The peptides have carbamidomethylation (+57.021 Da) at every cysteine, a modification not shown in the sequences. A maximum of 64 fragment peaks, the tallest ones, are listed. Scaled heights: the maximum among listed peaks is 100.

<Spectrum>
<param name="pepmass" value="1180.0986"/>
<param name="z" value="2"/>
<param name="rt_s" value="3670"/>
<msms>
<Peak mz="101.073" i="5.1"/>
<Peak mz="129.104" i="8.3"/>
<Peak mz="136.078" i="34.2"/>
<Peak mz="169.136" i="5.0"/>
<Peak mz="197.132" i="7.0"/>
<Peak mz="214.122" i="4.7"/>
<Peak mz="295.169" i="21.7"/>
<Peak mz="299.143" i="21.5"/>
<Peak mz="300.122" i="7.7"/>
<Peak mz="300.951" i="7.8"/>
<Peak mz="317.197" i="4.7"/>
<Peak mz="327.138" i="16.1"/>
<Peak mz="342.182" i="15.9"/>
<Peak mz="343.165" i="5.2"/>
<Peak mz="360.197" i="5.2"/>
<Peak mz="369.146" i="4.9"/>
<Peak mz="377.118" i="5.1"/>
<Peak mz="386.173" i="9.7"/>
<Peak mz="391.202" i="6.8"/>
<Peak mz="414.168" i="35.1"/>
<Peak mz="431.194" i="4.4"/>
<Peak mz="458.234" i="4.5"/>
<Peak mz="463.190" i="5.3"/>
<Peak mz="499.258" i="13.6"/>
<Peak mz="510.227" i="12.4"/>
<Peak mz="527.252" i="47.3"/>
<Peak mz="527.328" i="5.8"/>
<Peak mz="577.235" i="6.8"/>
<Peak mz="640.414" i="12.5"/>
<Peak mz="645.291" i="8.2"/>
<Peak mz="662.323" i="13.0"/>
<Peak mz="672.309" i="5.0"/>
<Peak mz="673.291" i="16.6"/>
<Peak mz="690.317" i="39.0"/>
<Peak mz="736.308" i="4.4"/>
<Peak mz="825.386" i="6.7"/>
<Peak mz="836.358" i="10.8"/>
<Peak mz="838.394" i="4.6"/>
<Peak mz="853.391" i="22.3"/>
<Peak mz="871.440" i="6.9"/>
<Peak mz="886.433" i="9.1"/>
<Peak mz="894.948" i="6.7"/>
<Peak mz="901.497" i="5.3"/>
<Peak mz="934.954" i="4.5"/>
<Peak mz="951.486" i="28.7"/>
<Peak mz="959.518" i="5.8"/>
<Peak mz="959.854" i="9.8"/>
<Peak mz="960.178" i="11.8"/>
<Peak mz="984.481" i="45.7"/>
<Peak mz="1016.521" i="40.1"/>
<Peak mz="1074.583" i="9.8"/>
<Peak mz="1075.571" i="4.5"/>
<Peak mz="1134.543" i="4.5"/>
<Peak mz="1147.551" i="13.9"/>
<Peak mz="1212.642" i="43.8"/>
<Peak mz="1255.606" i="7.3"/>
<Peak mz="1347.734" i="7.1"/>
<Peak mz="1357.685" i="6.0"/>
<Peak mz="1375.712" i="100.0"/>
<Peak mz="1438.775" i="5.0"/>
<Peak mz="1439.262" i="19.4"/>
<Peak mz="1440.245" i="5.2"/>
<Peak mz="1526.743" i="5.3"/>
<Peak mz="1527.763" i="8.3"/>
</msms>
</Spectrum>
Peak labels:
295.169 y2
458.234 y3
984.481 y8
1147.551 y9
527.328 b5
640.414 b6
901.497 b8
1016.521 b9
1212.642 b11
1375.712 b12
894.948 b16++
951.486 b17++
1357.685 b12-H2O
886.433 b16-NH3++
169.136 internal PV-CO
197.132 internal PV
299.143 internal YY-CO
300.122 internal PSD
327.138 internal YY
343.165 internal DNL
360.197 internal PVY
377.118 internal TCD
391.202 internal NLY
414.168 internal PSDN
463.190 internal YPSD
527.252 internal PSDNL
690.317 internal PSDNLY
136.078 immonium Y
Call: KLGLDITCDPVYPSDNLYYI
Reliability: 90%
Modifications: only the fixed ones
Chemical formula: C108H163N23O34S
Calculated monoisotopic mass: 2358.1454 Da
Organism: Brochothrix thermosphacta

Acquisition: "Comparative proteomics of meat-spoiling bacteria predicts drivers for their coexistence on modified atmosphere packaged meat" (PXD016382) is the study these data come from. Proteins were proteolysed with trypsin. Instrument: Q Exactive HF-X (fragmentation by HCD).